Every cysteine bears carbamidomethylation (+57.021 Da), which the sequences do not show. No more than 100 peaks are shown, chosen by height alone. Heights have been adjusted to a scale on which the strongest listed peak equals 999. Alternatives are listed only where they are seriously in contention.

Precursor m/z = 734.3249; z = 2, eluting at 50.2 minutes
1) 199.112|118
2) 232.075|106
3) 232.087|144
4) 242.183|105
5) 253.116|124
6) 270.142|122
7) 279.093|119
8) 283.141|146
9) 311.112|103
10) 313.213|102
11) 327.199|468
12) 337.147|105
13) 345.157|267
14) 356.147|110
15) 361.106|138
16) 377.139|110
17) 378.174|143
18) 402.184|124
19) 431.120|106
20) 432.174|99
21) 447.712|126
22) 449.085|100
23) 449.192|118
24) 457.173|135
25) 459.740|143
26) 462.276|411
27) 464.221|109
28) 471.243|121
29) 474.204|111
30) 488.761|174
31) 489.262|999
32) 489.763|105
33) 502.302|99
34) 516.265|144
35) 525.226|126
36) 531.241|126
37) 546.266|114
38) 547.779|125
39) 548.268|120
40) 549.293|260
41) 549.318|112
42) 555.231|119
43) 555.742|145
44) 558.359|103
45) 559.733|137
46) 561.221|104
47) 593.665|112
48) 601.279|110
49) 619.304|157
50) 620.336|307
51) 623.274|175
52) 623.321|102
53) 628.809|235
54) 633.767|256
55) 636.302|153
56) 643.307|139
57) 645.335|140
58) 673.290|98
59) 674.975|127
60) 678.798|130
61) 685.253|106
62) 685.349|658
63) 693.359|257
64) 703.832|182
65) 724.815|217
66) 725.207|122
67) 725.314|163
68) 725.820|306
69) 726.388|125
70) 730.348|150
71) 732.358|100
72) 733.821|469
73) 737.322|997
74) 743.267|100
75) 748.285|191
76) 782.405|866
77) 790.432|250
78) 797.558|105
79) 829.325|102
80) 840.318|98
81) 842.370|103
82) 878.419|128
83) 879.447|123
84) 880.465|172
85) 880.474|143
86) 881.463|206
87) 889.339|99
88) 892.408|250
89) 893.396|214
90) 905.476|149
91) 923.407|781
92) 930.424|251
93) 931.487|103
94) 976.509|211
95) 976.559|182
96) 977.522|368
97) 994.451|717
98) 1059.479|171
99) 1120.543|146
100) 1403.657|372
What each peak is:
b_2+ 232.075
b_3+ 345.157
b_4+ 474.204
y_5+ 623.274
parent-NH3++ 725.820
y_6+ 737.322
y_7+ 923.407
y_8+ 994.451
y_9-CH4SO+ 1059.479
Plausible peptides:
  CALEAWNM[Oxidation]NTNK	99%
Share of listed intensity explained: 18%; Source protein: Lysophospholipid acyltransferase (ale1, O42916); Position in protein: 319-330; Taxon: Schizosaccharomyces pombe; Order taken from the database: C1-A2, M8-K12

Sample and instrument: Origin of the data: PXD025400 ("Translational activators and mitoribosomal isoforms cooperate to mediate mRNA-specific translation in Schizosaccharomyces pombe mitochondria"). Derived from Schizosaccharomyces pombe 927. Protein cleavage by trypsin. The data come from timsTOF Pro.